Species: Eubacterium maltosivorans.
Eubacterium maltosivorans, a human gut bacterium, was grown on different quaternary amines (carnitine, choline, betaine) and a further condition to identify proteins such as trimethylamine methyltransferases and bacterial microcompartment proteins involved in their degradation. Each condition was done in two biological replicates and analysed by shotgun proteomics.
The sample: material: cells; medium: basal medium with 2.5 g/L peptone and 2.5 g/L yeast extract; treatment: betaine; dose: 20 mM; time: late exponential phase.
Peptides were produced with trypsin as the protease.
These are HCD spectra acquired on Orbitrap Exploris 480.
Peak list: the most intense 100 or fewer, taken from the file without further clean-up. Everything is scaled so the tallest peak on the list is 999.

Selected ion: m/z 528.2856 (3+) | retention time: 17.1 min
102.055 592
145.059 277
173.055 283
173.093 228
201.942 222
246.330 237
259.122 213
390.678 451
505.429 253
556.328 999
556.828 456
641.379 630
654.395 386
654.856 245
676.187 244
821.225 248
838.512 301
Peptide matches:
1. DGEGITATAIHIEKK (strong, 90%)
Modified residues: none | Formula: C68H115N19O24 | Mass error: -0.8 ppm | Bond coverage: 5 of 14 | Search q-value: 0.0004 | Taxon: Eubacterium maltosivorans | Residues whose order the peaks leave open: D1-G2, G4-I5, T6-T8, A9-I10, H11-K15
Matched peaks: E immonium 102.055 | a(2) 145.059 | b(2) 173.055 | int. TA 173.093 | y(10)^2 556.328 | y(10)^2 13C 556.828 | y(12)^2 641.379 | y(5) 654.395 | y(7) 838.512